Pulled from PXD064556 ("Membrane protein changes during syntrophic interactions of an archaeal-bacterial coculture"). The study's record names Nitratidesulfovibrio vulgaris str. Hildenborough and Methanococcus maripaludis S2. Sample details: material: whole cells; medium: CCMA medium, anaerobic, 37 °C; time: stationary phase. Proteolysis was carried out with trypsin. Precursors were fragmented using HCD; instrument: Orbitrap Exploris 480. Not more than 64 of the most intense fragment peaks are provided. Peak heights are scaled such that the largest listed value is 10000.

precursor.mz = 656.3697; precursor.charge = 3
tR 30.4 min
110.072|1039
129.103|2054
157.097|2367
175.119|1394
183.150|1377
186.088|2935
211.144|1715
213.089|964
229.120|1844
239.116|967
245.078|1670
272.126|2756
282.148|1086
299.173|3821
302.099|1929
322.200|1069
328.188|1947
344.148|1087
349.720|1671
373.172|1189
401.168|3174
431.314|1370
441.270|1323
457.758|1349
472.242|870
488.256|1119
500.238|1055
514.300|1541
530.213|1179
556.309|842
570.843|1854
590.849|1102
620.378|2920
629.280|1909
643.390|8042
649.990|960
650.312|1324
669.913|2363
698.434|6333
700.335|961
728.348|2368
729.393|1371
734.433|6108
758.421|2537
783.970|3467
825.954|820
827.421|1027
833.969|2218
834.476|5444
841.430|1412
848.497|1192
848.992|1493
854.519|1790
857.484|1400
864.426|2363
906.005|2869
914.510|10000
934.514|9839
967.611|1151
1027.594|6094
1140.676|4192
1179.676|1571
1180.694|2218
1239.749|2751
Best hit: VGDEVEVVILGVDPDKKR, almost certain, 99%
Modifications: none
Chemical formula: C86H147N23O29
Bond coverage: 15 of 17
From protein: Small ribosomal subunit protein bS1 (rpsA, Q726F8)
Residues whose order the peaks leave open: P14-D15
Identified fragments:
mz,ion
129.10,a2
157.10,b2
175.12,y1
213.09,internal DP
229.12,internal EV
245.08,internal DE
272.13,b3
302.10,internal GDE
322.20,y5 2+
328.19,internal VEV
344.15,internal DEV
373.17,a4
401.17,b4
431.31,y3
441.27,internal EVVI
457.76,y8 2+
472.24,a5
500.24,b5
514.30,y9 2+
570.84,y10 2+
620.38,y11 2+
629.28,b6
643.39,y5
669.91,y12 2+
728.35,b7
734.43,y13 2+
758.42,y6
783.97,y14 2+
827.42,b8
848.50,y15 2+
848.99,y15 2+ isotope
857.48,y7
906.01,y16 2+
914.51,y8
934.51,y17 2+
1027.59,y9
1140.68,y10
1239.75,y11